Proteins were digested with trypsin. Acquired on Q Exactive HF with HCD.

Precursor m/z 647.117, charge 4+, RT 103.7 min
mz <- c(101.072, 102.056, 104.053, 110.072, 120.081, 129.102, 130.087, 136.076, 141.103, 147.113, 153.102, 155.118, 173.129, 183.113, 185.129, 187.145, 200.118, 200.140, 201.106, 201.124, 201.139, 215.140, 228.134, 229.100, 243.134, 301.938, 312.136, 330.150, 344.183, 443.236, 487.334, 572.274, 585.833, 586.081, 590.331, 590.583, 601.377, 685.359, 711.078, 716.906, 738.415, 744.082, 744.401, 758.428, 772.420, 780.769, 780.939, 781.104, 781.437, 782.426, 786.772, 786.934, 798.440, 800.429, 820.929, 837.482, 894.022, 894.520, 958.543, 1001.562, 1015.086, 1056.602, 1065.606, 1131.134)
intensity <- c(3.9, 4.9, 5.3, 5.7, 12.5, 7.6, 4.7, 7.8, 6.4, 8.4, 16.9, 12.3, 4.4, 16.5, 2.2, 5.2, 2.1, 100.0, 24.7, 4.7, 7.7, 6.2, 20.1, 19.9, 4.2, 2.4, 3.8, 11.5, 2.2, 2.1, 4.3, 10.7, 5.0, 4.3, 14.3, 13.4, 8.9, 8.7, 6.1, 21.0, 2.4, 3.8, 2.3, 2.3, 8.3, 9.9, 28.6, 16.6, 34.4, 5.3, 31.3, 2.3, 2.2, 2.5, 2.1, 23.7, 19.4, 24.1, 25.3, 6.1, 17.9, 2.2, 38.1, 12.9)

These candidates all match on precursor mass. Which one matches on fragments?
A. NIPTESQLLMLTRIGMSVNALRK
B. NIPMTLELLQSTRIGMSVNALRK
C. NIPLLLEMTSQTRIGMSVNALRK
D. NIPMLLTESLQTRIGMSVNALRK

The peptide is NIPMTLELLQSTRIGMSVNALRK (B).

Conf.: secure
Labelled peaks:
mz,ion
147.113,y(1)
487.334,y(4)
601.377,y(5)
716.906,y(13)^2+
780.939,y(14)^2+
837.482,y(15)^2+
894.022,y(16)^2+
958.543,y(17)^2+
1015.086,y(18)^2+
1065.606,y(19)^2+
1131.134,y(20)^2+
786.772,y(21)^3+
590.331,y(21)^4+
228.134,b(2)
129.102,y(1)-H2O
130.087,y(1)-NH3
772.420,y(14)-NH3^2+
1056.602,y(19)-H2O^2+
200.140,a(2)
185.129,internal-AL
187.145,internal-TL-CO
201.106,internal-PM-CO
215.140,internal-TL
229.100,internal-PM
243.134,internal-LE
312.136,internal-PMT-H2O
330.150,internal-PMT
344.183,internal-TLE
443.236,internal-IPMT
572.274,internal-PMTLE
685.359,internal-PMTLEL
101.072,imm. Q
102.056,imm. E
104.053,imm. M
590.583,y(21)^4+ 13C
781.437,y(14)^2+ 13C
894.520,y(16)^2+ 13C